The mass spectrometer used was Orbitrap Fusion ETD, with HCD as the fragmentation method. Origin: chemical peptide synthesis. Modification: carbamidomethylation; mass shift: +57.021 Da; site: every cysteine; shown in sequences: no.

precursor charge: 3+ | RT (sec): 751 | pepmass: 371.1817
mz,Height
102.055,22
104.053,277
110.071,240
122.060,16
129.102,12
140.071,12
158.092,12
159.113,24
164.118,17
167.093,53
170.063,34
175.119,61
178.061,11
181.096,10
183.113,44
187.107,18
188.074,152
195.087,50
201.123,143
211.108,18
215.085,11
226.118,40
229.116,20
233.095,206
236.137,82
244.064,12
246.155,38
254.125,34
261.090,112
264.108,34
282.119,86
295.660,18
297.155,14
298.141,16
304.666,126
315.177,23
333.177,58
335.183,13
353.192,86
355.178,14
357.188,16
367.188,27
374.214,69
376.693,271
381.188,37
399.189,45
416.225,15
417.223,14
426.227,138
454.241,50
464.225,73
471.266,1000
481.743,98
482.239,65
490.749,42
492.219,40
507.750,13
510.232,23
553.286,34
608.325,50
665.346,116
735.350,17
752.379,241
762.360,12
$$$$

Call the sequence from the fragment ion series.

The precursor ion at m/z 371.1817 carries charge 3+, so its neutral mass is 1110.523 Da.

y series read C-terminus first; origin at water plus a proton (19.018):
y1 175.119: +156.101 = R
y2 246.155: +71.036 = A
y3 374.214: +128.059 = Q
y4 471.266: +97.052 = P
y5 608.325: +137.059 = H
y6 665.346: +57.021 = G
y7 752.379: +87.033 = S
What remains between the final y ion and the whole peptide (MH+)? 359.15 = unidentified residues

These steps get as far as {359.15}SGHPQAR, leaving the gaps open.

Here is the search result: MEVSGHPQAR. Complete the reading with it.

- MEV: calculated 359.151, observed 359.15
The whole peptide comes to 1110.524 Da, against 1110.523 measured.

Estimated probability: 99%
Peak labels:
102.055	immonium E
104.053	immonium M
110.071	immonium H
158.092	y_1-17
159.113	internal-VS-28
167.093	internal-GH-28
175.119	y_1
187.107	internal-VS
195.087	internal-GH
201.123	internal-EV-28
211.108	internal-EV-18
226.118	internal-PQ
229.116	internal-EV
233.095	a_2
236.137	y_4^2+
246.155	y_2
261.090	b_2
264.108	internal-SGH-18
282.119	internal-SGH
297.155	internal-PQA
304.666	y_5^2+
333.177	y_6^2+
357.188	y_3-17
374.214	y_3
376.693	y_7^2+
381.188	internal-VSGH
417.223	y_8-18^2+
426.227	y_8^2+
454.241	y_4-17
471.266	y_4
481.743	y_9-18^2+
482.239	y_9-17^2+
490.749	y_9^2+
608.325	y_5
665.346	y_6
735.350	y_7-17
752.379	y_7